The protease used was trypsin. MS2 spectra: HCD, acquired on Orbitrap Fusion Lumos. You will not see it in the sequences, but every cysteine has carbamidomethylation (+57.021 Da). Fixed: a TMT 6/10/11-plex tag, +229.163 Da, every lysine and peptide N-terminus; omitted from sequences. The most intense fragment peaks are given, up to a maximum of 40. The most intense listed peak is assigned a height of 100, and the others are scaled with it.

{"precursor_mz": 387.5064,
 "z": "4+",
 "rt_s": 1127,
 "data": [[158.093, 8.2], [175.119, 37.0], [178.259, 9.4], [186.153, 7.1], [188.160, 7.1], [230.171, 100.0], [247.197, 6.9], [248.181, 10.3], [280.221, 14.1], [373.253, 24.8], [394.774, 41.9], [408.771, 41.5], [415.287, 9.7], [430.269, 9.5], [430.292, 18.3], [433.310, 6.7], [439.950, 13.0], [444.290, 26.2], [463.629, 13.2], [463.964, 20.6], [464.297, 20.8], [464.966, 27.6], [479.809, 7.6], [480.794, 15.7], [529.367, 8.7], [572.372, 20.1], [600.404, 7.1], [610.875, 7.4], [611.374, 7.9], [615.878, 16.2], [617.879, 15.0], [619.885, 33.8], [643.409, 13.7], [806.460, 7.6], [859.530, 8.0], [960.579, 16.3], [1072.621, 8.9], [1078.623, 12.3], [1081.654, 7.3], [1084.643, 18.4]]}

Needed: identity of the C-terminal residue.
R, arginine.

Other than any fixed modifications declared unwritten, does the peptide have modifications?
None to report.

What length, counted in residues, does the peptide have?
Its length is 9 residues.

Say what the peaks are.
158.093: y1-NH3 | 175.119: y1 | 230.171: tag ion | 373.253: b3^2 | 408.771: b4^2 | 430.269: y7^2 | 444.290: b5^2 | 479.809: b6^2 | 480.794: y8^2 | 572.372: y3-NH3 | 643.409: y4-NH3 | 859.530: y7 | 960.579: y8

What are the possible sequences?
KTGAAAGKR (99%)

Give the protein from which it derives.
Histone H1.3 (LOC100774468, A0A9J7JEG9), residues 26 to 34; it is shared, with other genes numbering 2.

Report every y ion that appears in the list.
y1, y7 and y8.

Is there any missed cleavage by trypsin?
Yes: after K1 and K8 (2 in all).

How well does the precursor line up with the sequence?
Error in ppm: +2.7 (calculated m/z 387.5054).